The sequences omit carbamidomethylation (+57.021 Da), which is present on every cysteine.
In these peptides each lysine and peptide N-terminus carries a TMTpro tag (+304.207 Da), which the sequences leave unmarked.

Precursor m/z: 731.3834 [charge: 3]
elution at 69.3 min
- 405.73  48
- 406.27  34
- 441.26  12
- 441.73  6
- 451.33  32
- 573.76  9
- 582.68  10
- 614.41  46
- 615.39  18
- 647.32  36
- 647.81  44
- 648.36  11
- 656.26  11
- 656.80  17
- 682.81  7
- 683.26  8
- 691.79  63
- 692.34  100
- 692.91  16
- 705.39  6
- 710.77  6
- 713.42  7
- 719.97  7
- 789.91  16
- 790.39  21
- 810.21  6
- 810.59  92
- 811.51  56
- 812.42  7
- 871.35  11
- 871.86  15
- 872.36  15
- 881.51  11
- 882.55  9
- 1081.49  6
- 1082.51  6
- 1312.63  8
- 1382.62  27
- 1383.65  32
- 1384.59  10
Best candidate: WDTSDATTEAPVYK 90%
Modifications: only the fixed ones; Calculated mass: 2191.1294 Da; Precursor error: -0.5 ppm; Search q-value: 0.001; Protein match: Maltose/maltodextrin ABC transporter, substrate binding periplasmic protein MalE (KY5_2223, A0A291Q685); Residues: 46-59
Annotation: y4 810.59; b10^2+ 691.79; y4 isotope 811.51; y4^2+ 405.73; y2 614.41; b9-18^2+ 647.32; y1 451.33; b10 1382.62; y2 isotope 615.39; b9^2+ 656.80; b12^2+ 789.91; b13^2+ 871.86; y5^2+ 441.26; y5 881.51; y3 713.42; b10-18^2+ 682.81; b7 1081.49

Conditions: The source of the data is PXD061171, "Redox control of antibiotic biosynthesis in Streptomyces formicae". Species sampled: Streptomyces formicae. The digesting enzyme was trypsin. Run on Orbitrap Eclipse, fragmented with CID. Fragments were measured at unit resolution, so match them within 0.5 m/z.